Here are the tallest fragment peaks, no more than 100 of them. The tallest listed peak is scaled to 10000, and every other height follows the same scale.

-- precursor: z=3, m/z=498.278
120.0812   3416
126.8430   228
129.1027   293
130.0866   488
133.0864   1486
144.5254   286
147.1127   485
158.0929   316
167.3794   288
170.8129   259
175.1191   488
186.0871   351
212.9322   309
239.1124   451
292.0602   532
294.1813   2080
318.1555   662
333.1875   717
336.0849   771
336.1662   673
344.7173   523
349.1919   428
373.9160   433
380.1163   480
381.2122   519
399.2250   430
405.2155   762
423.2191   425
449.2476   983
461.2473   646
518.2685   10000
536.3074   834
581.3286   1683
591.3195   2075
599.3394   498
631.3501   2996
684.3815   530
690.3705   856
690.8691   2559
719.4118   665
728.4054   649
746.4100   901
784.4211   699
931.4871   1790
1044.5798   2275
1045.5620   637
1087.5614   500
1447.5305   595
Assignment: IPTHLFTFIQ(deam)FK - 99%
PTMs: deamidation on Q10 | Chemical formula: C75H109N15O17 | Calculated mass: 1491.8126 Da | Intensity explained: 37% | Protein: RNA-binding protein RO60 (RO60, P10155) | Species: Homo sapiens | Neutral mass: 1491.812 Da
Fragment matches: immonium F (120.0812), y8 (1044.5798), y2 (294.1813), y9²⁺ (591.3195), y7 (931.4871), b4 (449.2476), y11²⁺ (690.3705), y4 (536.3074), y3-H2O (405.2155), y6 (784.4211), internal PTH (336.1662), internal PTH-H2O (318.1555), y1-NH3 (130.0866), y1 (147.1127), y3 (423.2191), y1-H2O (129.1027)

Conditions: The specimen is from Homo sapiens. Conditions of this sample: run type: fraction series; strain: HEK293; material: cells; dose: 250 µg peptide; fraction: 06. The digestion used trypsin. Fragmented by HCD.